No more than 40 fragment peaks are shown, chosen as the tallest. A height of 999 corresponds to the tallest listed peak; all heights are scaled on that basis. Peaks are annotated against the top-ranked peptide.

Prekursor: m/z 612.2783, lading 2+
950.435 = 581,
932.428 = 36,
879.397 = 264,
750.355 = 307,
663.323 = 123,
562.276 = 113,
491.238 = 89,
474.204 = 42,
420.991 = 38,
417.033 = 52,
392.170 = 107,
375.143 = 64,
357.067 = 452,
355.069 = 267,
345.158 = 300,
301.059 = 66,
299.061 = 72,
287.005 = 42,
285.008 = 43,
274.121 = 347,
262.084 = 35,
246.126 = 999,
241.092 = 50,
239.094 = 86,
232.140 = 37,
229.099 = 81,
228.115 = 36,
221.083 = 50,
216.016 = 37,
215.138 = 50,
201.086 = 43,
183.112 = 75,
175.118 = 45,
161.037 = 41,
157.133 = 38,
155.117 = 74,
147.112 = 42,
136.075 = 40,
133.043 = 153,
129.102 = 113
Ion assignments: no assignments
Top candidate: unassigned
Measured neutral mass: 1222.542 Da

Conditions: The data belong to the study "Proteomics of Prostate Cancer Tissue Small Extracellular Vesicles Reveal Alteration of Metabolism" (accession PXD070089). Sample from Mus musculus. Sample conditions: material: prostate tissue small extracellular vesicles; extract: ultracentrifugation with iodixanol density cushion. The digesting enzyme was trypsin. Spectra were acquired by HCD fragmentation; the instrument was Q Exactive HF.